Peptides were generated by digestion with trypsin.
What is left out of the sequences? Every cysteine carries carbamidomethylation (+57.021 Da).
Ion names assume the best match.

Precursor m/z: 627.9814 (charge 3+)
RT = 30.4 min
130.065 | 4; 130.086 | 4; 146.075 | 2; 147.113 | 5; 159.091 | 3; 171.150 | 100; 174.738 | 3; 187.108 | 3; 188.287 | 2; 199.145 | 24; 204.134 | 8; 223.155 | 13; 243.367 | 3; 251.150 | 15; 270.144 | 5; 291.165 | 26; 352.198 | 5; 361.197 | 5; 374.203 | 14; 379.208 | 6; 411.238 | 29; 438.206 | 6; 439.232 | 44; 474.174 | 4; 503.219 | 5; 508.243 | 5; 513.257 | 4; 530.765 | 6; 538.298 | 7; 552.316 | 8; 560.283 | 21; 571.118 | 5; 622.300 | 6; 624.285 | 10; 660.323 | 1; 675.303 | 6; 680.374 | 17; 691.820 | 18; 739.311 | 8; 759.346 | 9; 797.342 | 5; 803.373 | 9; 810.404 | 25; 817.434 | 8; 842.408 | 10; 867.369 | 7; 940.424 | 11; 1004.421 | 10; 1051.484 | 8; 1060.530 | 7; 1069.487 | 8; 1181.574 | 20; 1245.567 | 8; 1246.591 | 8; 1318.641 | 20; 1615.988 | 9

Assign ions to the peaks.
147.113 (y1+ +K); 204.134 (y2+ +G); 291.165 (y3+ +S); 438.206 (y4+ +M(ox)); 624.285 (y5+ +W); 739.311 (y6+ +D); 867.369 (y7+ +Q); 1004.421 (y8+ +H); 1245.567 (y10+ +IQ); 691.820 (y11++ +H); 842.408 (y14++ +STL); 199.145 (b2+ +VV); 130.086 (y1-NH3+); 187.108 (y2-NH3+); 374.203 (y4-CH4SO+); 560.283 (y5-CH4SO+); 803.373 (y7-CH4SO+); 940.424 (y8-CH4SO+); 1181.574 (y10-CH4SO+); 810.404 (y14-CH4SO++); 171.150 (a2+); 622.300 (p-NH3+++); 352.198 (internal TLH); 379.208 (internal HIQ); 439.232 (internal STLH); 159.091 (Imm-W)

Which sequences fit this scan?
VVSTLHIQHQDWM(ox)SGK [very high]

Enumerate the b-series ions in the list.
b2.

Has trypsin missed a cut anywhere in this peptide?
None were missed.

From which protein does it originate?
Ig gamma-2C chain C region (P20762), residues 184 to 199 (not unique: other genes encoding it, 1).

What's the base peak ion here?
The ion observed at m/z 171.150 is a2+. It represents the first 2 residues (VV), charge 1+, minus CO.